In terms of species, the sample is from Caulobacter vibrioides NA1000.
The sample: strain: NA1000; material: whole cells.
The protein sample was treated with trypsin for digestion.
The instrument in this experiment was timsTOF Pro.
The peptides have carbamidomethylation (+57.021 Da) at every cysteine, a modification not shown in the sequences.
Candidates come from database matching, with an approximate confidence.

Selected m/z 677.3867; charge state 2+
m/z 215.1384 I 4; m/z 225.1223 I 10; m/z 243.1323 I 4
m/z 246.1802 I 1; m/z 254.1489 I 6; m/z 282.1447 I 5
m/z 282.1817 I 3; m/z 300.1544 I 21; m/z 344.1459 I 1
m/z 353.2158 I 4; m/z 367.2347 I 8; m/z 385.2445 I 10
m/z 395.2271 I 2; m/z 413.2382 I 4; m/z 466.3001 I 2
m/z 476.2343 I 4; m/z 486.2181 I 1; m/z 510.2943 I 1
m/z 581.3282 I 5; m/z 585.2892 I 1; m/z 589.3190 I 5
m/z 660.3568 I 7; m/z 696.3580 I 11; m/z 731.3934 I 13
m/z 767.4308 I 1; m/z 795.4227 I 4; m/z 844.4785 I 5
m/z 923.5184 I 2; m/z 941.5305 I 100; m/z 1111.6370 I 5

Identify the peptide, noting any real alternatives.
ELGIPLAALDDVK - 0.99

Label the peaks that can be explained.
a2 215.14
b2-H2O 225.12
b2 243.13
y2 246.18
b3-H2O 282.14
int. PLA 282.18
b3 300.15
int. LDD 344.15
int. PLAA 353.22
a4 385.24
b4-H2O 395.23
b4 413.24
int. PLAAL 466.30
y4 476.23
b5 510.29
int. PLAALD 581.33
y5 589.32
y6 660.36
y7 731.39
y8 844.48
y9-H2O 923.52
y9 941.53
y11 1111.64

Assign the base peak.
The peak at m/z 941.5305 belongs to y9, i.e. the last 9 residues (PLAALDDVK), charge 1+.

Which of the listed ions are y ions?
y2, y4, y5, y6, y7, y8, y9 and y11.